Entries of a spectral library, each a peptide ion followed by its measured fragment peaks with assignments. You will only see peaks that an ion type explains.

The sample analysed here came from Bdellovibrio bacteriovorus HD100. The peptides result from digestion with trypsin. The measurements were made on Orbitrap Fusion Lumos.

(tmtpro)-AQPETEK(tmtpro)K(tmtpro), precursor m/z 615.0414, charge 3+
305.214 212 whole tag
348.257 97 a1
376.252 652 b1
442.315 106 y2^2
451.320 333 y1
476.314 106 a2
504.310 999 b2
506.837 90 y3^2
557.360 201 y4^2
583.356 119 b3-H2O
609.038 81 prec-H2O^3
670.407 995 y6^2
696.903 129 b7^2
725.430 163 y7-H2O^2
725.925 232 y7-NH3^2
730.408 125 b4
734.438 202 y7^2
960.497 107 b6
1113.710 100 y4
1339.808 388 y6
Confidence in the match: confident

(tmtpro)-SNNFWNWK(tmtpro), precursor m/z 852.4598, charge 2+
305.216 290 whole tag
392.245 244 b1
451.318 999 y1
506.289 187 b2
620.330 466 b3
637.398 602 y2
739.401 377 a4
751.440 832 y3
767.396 959 b4
843.948 603 prec-NH3^2
925.484 432 a5
937.519 405 y4
953.478 567 b5
1067.516 804 b6
1084.589 254 y5
1225.600 327 a7
1253.593 193 b7
Confidence in the match: confident

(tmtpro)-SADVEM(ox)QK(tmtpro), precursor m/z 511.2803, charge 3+
259.075 54 internal EM(ox)-H2O
276.103 20 internal M(ox)Q
277.085 38 internal EM(ox)
281.680 44 y2-NH3^2
305.214 93 whole tag
392.247 72 b1
435.289 23 a2
451.320 539 y1
463.283 104 b2
489.952 25 prec-CH4SO^3
561.365 36 y2-H2O
562.353 252 y2-NH3
578.311 999 b3
579.379 224 y2
649.386 62 a4
662.415 63 y3-CH4SO
677.379 428 b4
726.417 32 y3
778.429 56 a5
806.421 279 b5
889.458 31 b6-CH4SO
Confidence in the match: confident

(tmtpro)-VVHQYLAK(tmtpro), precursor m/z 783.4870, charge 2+
305.215 227 whole tag
376.290 293 a1
404.283 999 b1
451.320 627 y1
475.356 95 a2
503.352 780 b2
522.357 536 y2
612.417 192 a3
635.443 374 y3
640.412 621 b3
740.473 98 a4
768.468 643 b4
774.979 85 prec-NH3^2
798.506 595 y4
903.535 161 a5
909.534 202 y5-NH3
926.567 381 y5
931.533 439 b5
1016.626 142 a6
1044.619 344 b6
1063.623 442 y6
1115.659 277 b7
1162.695 310 y7
Confidence in the match: confident